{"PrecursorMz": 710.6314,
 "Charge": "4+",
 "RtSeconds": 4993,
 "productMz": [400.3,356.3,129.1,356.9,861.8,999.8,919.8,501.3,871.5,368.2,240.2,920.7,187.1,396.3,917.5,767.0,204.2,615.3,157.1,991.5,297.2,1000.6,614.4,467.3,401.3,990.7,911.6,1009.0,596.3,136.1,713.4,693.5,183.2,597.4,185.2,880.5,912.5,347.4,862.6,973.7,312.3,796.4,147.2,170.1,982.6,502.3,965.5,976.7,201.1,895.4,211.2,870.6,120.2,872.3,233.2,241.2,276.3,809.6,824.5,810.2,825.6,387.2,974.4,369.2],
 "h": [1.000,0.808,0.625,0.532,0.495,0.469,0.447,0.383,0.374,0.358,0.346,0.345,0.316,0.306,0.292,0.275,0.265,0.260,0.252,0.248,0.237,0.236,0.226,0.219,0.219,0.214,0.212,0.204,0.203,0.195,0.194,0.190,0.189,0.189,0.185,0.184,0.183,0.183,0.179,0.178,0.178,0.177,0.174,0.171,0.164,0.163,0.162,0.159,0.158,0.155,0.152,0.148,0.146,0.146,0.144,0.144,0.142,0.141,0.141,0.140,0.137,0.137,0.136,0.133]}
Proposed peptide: EQGVAEFKLPDRVEC(+57.02)VASLPLTPVGK (confidence 99%)
Modifications: carbamidomethylation on C15
Elemental formula: C126H207N33O39S
Calculated monoisotopic mass: 2838.4950 Da
Precursor error: +0.5 ppm
Share of listed intensity explained: 43%
Bond coverage: 11 of 25
Measured neutral mass: 2838.496 Da
Residues whose order the peaks leave open: E1-Q2, G3-L9, P10-V16, P23-V24
Annotation: 120.2: F immonium | 129.1: y1-18 | 147.2: y1 | 204.2: y2 | 240.2: b2-18 | 297.2: b3-18 | 356.3: y7^2 | 396.3: b4-18 | 400.3: y4 | 401.3: y4 isotope | 467.3: b5-18 | 501.3: y5 | 502.3: y5 isotope | 596.3: b6-18 or y6-18 | 614.4: y6 | 693.5: y7-18 | 824.5: y8 | 861.8: y24^3 | 911.6: y9 | 919.8: y17^2 | 982.6: y10

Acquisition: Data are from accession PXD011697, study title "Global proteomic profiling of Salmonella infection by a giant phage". Sample from Salmonella phage SPN3US. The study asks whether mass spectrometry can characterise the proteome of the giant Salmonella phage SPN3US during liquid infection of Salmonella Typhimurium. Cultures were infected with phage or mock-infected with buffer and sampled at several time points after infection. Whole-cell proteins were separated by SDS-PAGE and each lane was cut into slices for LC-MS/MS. Recorded for this sample: material: cells; medium: M9CA medium with glucose. The proteins underwent trypsin digestion. Run on Orbitrap Fusion Lumos. Fragment masses are of low resolution, good to about 0.5 m/z.